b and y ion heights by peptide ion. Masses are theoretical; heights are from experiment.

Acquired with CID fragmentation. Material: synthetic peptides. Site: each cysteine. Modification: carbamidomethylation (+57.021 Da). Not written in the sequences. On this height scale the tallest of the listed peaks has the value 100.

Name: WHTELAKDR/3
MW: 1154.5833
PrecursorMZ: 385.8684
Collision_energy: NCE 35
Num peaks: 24
162.5764 1 b2++
175.1190 11 y1+
209.6241 4 y3++
213.1002 1 b3++
245.1426 5 y4++
277.6215 1 b4++
290.1459 9 y2+
301.6847 44 y5++
324.1455 53 b2+
334.1635 1 b5++
369.6821 2 b6++
416.7298 100 y7++
418.2408 15 y3+
425.1932 1 b3+
433.7296 1 b7++
485.2592 71 y8++
489.2780 11 y4+
491.2431 9 b8++
554.2358 6 b4+
602.3621 4 y5+
667.3198 2 b5+
731.4046 1 y6+
738.3569 1 b6+
832.4523 1 y7+

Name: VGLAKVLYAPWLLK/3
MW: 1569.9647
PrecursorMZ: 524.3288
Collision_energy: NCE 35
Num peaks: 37
147.1128 1 y1+
157.0972 2 b2+
187.1441 1 y3++
235.1603 4 b5++
260.1969 2 y2+
270.1812 4 b3+
280.1837 1 y4++
328.7101 46 y5++
341.2183 17 b4+
341.2365 17 b7++
364.2287 19 y6++
373.2809 4 y3+
445.7604 23 y7++
458.2867 23 b9++
469.3133 5 b5+
502.3024 8 y8++
551.8366 1 y9++
559.3602 6 y4+
568.3817 7 b6+
599.8528 1 b11++
615.8841 8 y10++
651.4026 27 y11++
656.3948 100 b12++
656.4130 100 y5+
681.4658 20 b7+
707.9447 68 y12++
712.9368 6 b13++
727.4501 25 y6+
736.4554 90 y13++
844.5291 16 b8+
890.5134 18 y7+
915.5662 15 b9+
1003.5975 2 y8+
1102.6659 1 y9+
1198.6982 1 b11+
1301.7980 1 y11+
1311.7823 1 b12+

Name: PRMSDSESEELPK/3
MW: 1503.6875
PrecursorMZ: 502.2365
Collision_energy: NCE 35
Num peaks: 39
147.1128 2 y1+
179.1284 1 y3++
193.1045 1 b3++
236.6205 1 b4++
244.1656 29 y2+
254.1611 4 b2+
294.1339 19 b5++
308.1711 1 y5++
337.6500 19 b6++
351.6871 38 y6++
357.2496 13 y3+
385.2016 2 b3+
402.1713 87 b7++
416.2083 9 y7++
445.6873 30 b8++
459.7244 13 y8++
472.2337 5 b4+
486.2922 28 y4+
510.2086 4 b9++
517.2379 1 y9++
560.7538 2 y10++
574.7299 34 b10++
587.2606 28 b5+
615.3348 32 y5+
626.2741 2 y11++
631.2719 48 b11++
674.2927 19 b6+
679.7983 9 b12++
702.3668 100 y6+
704.3246 7 y12++
803.3352 23 b7+
831.4094 9 y7+
890.3672 3 b8+
918.4415 3 y8+
1019.4099 1 b9+
1033.4684 1 y9+
1120.5005 1 y10+
1148.4524 1 b10+
1261.5365 1 b11+

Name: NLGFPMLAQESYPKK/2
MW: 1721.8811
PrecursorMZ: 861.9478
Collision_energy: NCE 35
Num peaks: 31
275.2078 1 y2+
285.1557 10 b3+
372.2605 7 y3+
432.2242 7 b4+
440.2322 1 y7++
529.2769 1 b5+
532.2928 1 y9++
535.3239 4 y4+
622.3559 6 y5+
646.3394 22 y11++
660.3174 3 b6+
719.8736 11 y12++
748.3843 37 y13++
751.3985 4 y6+
773.4014 3 b7+
788.8951 2 b14++
804.9263 10 y14++
844.4386 17 b8+
879.4570 5 y7+
950.4942 13 y8+
972.4971 1 b9+
1063.5782 8 y9+
1101.5398 3 b10+
1188.5718 2 b11+
1194.6188 3 y10+
1291.6715 100 y11+
1351.6351 4 b12+
1438.7399 3 y12+
1448.6879 1 b13+
1495.7614 6 y13+
1576.7828 2 b14+

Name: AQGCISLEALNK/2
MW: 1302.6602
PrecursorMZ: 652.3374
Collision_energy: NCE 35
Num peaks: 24
200.1030 10 b2+
257.1244 4 b3+
261.1557 14 y2+
344.2054 1 y6++
374.2398 13 y3+
417.1551 8 b4+
444.2635 1 y8++
445.2769 26 y4+
524.2788 1 y9++
530.2391 19 b5+
552.7896 5 y10++
574.3195 26 y5+
616.8188 13 y11++
617.2712 13 b6+
687.4036 17 y6+
730.3552 8 b7+
774.4356 77 y7+
859.3978 12 b8+
887.5197 33 y8+
930.4349 10 b9+
1043.5190 15 b10+
1047.5503 12 y9+
1104.5718 100 y10+
1157.5619 6 b11+

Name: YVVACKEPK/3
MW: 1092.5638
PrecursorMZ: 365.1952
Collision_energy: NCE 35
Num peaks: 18
147.1128 9 y1+
187.1077 1 y3++
244.1656 81 y2+
251.1552 1 y4++
263.1390 88 b2+
331.1705 13 y5++
366.6891 1 y6++
373.2082 2 y3+
425.7100 46 b7++
433.2445 1 b4+
465.7575 100 y8++
474.2364 1 b8++
501.3031 4 y4+
593.2752 1 b5+
661.3338 8 y5+
721.3702 1 b6+
732.3709 5 y6+
850.4128 1 b7+

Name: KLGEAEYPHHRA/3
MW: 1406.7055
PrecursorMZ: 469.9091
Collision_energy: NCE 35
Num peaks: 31
150.1075 1 b3++
192.1111 1 y3++
242.1863 3 b2+
246.1561 3 y2+
250.1474 1 b5++
260.6406 17 y4++
299.2078 1 b3+
309.1670 16 y5++
383.2150 16 y3+
390.6986 34 y6++
396.2003 2 b7++
428.2504 5 b4+
444.7267 4 b8++
455.2199 17 y7++
490.7385 14 y8++
499.2875 3 b5+
513.2562 5 b9++
520.2739 10 y4+
555.2598 8 y9++
583.7705 91 y10++
617.3267 16 y5+
628.3301 16 b6+
640.3126 100 y11++
659.8362 5 b11++
780.3900 3 y6+
791.3934 5 b7+
888.4462 1 b8+
909.4326 1 y7+
980.4697 1 y8+
1025.5051 1 b9+
1109.5123 1 y9+

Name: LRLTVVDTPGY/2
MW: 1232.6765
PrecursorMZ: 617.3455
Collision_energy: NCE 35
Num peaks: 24
182.0812 1 y1+
239.1026 2 y2+
270.1924 2 b2+
292.2000 1 b5++
336.1554 74 y3+
383.2765 1 b3+
399.2476 1 b7++
437.2031 15 y4+
449.7715 2 b8++
484.3242 5 b4+
498.2979 5 b9++
526.8086 10 b10++
552.2300 11 y5+
560.8035 3 y10++
583.3926 24 b5+
651.2985 13 y6+
682.4610 29 b6+
750.3668 2 y7+
797.4880 17 b7+
851.4146 2 y8+
898.5356 100 b8+
964.4986 2 y9+
1052.6099 4 b10+
1120.5997 1 y10+

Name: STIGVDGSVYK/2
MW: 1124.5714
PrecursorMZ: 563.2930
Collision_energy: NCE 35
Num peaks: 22
189.0870 6 b2+
277.1526 1 y5++
302.1711 3 b3+
310.1761 7 y2+
359.1925 7 b4+
384.2003 1 y7++
409.2445 2 y3+
458.2609 17 b5+
469.2531 100 y9++
496.2766 3 y4+
519.7769 3 y10++
553.2980 12 y5+
573.2878 5 b6+
630.3093 1 b7+
668.3250 64 y6+
717.3414 1 b8+
767.3934 19 y7+
816.4098 2 b9+
824.4149 83 y8+
937.4989 31 y9+
979.4731 3 b10+
1038.5466 1 y10+

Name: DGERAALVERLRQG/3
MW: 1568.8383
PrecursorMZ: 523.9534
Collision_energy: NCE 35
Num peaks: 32
173.0557 1 b2+
180.6031 1 y3++
204.0979 1 y2+
237.1452 1 y4++
265.1219 1 b5++
300.6404 1 b6++
302.0983 1 b3+
315.1957 3 y5++
357.1825 1 b7++
360.1990 1 y3+
379.7170 1 y6++
429.2512 1 y7++
458.1994 1 b4+
473.2831 2 y4+
485.7932 100 y8++
521.3118 1 y9++
529.2365 1 b5+
549.2885 1 b10++
556.8304 4 y10++
600.2736 1 b6+
605.8306 1 b11++
629.3842 1 y5+
634.8809 1 y11++
683.8811 1 b12++
699.4022 1 y12++
713.3577 2 b7+
758.4268 1 y6+
812.4261 1 b8+
857.4952 1 y7+
941.4687 1 b9+
970.5792 1 y8+
1097.5698 1 b10+

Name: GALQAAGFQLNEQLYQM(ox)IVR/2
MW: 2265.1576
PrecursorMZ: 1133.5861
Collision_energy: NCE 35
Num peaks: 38
370.2085 2 b4+
387.2714 11 y3+
441.2456 8 b5+
512.2827 14 b6+
534.3068 26 y4+
569.3042 7 b7+
655.3321 1 y10++
662.3654 54 y5+
711.8741 1 y11++
716.3726 26 b8+
825.4287 100 y6+
844.4312 19 b9+
849.4376 2 y13++
877.9484 1 y14++
913.4669 11 y15++
938.5128 58 y7+
948.9855 21 y16++
957.5153 46 b10+
1013.0148 11 y17++
1066.5714 55 y8+
1069.5568 10 y18++
1071.5582 17 b11+
1105.0753 1 y19++
1195.6140 46 y9+
1200.6007 26 b12+
1309.6569 100 y10+
1328.6593 21 b13+
1422.7410 73 y11+
1441.7434 44 b14+
1550.7996 69 y12+
1604.8068 29 b15+
1697.8679 22 y13+
1732.8654 15 b16+
1754.8894 61 y14+
1825.9265 26 y15+
1879.9008 7 b17+
1896.9636 9 y16+
1992.9847 7 b18+